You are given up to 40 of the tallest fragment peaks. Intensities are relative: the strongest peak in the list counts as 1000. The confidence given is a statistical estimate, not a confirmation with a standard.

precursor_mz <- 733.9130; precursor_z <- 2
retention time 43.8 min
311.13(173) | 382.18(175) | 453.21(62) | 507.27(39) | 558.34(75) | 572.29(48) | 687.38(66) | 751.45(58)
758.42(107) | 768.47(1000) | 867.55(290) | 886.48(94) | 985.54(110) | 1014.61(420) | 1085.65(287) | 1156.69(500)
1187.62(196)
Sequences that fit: {"YFAAFVPLVNGLR": "confident"}
Modifications: none | Monoisotopic mass: 1465.8082 Da | Precursor error: +2.2 ppm | Matched intensity: 77%
Peak labels: y7 (768.47), y11 (1156.69), y9 (1014.61), y8 (867.55), y10 (1085.65), b3 (382.18), y5 (558.34), b4 (453.21), y7-NH3 (751.45)

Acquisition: Sample species: Arabidopsis thaliana. Experimental condition: strain: Col-0; time: 2.5 weeks growth; medium: soil, 16 hour photoperiod. Protein cleavage by trypsin. Spectra were acquired on Q Exactive.